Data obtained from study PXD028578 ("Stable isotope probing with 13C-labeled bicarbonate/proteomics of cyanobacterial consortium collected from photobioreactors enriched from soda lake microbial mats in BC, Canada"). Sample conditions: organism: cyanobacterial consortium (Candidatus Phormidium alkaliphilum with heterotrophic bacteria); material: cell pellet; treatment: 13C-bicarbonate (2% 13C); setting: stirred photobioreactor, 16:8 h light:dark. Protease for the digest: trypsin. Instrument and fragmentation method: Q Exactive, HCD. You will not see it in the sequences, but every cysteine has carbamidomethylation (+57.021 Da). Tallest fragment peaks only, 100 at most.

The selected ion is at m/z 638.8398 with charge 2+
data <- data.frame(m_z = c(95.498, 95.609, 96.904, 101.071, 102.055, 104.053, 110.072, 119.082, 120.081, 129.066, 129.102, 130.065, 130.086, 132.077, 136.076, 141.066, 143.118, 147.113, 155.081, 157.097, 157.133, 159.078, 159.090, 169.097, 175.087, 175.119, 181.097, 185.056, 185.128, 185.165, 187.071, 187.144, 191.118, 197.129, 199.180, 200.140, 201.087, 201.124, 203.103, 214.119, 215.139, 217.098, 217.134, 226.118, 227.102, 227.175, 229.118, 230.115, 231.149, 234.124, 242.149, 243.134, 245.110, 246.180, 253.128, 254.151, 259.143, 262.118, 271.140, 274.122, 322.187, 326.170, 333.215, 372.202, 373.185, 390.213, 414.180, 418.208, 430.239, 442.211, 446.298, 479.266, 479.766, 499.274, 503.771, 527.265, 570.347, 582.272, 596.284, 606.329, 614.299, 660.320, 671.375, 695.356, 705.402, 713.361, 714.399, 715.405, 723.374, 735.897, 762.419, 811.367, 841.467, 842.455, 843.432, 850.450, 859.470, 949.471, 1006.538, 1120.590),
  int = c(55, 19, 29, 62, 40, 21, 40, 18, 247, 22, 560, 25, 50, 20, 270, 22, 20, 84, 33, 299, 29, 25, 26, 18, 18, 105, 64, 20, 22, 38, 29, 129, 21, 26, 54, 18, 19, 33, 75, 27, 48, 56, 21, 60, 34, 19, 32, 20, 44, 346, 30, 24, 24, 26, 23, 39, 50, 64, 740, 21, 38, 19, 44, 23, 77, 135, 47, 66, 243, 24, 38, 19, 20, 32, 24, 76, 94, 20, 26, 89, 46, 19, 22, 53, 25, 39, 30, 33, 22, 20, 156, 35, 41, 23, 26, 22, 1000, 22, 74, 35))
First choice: GVNFPGVCLSVK (99%)
Mods: only the fixed ones | Chemical formula: C57H93N15O16S | Theoretical neutral mass: 1275.6645 Da | Precursor error: +0.4 ppm | Bond coverage: 10 of 11 | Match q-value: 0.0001 | Neutral mass: 1275.665 Da | Order not shown by the fragments: G1-V2
Fragment assignments:
m/z 120.081: imm. F
m/z 129.102: a(2)+
m/z 130.086: y(1)-NH3+
m/z 147.113: y(1)+
m/z 155.081: PG internal
m/z 157.097: b(2)+
m/z 201.124: LS internal
m/z 214.119: VN internal
m/z 234.124: NF-CO internal
m/z 246.180: y(2)+
m/z 253.128: b(3)-H2O+
m/z 254.151: PGV internal
m/z 262.118: NF internal
m/z 271.140: b(3)+
m/z 274.122: CL internal
m/z 333.215: y(3)+
m/z 390.213: a(4)+
m/z 414.180: PGVC internal
m/z 418.208: b(4)+
m/z 430.239: y(8)++
m/z 446.298: y(4)+
m/z 503.771: y(9)++
m/z 527.265: PGVCL internal
m/z 606.329: y(5)+
m/z 614.299: PGVCLS internal
m/z 705.402: y(6)+
m/z 762.419: y(7)+
m/z 841.467: y(8)-H2O+
m/z 859.470: y(8)+
m/z 1006.538: y(9)+
m/z 1120.590: y(10)+